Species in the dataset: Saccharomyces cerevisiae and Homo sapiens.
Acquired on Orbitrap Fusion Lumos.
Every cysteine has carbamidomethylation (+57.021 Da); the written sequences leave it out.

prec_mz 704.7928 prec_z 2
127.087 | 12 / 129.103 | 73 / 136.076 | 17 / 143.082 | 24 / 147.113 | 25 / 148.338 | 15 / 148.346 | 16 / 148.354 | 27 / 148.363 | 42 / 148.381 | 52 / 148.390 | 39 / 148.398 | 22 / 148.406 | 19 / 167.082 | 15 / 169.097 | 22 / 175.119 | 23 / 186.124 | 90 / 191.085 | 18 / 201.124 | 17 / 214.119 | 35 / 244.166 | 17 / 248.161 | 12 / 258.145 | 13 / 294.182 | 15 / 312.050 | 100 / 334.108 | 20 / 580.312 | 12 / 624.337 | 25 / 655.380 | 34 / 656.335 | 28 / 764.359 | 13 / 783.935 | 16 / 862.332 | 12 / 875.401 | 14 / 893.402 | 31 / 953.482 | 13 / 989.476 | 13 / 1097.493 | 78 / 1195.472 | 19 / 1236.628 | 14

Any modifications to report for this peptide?
Affirmative: phosphorylation on S6.

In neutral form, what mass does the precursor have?
1407.571 Da [(m/z − 1.00728) × 2].

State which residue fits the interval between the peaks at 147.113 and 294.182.
The gap equals 147.069 and corresponds to phenylalanine (F), which has a residue mass of 147.068.

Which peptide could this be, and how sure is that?
- NVGFES(+79.97)DTGGAFK, fairly high, 95%

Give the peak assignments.
129.10,y1-H2O+
147.11,y1+
186.12,a2+
214.12,b2+
294.18,y2+
580.31,y6+
764.36,y8-H3PO4+
862.33,y8+
893.40,y9-H3PO4+
1097.49,y11-H3PO4+
1195.47,y11+

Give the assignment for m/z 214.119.
Peak m/z 214.119 -> b2+: the first 2 residues (NV), charge 1+.

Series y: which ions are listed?
y1, y2, y6, y8 and y11.

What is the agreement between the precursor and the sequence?
The m/z should be 704.7927 in theory, so the error is +0.2 ppm.

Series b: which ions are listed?
b2.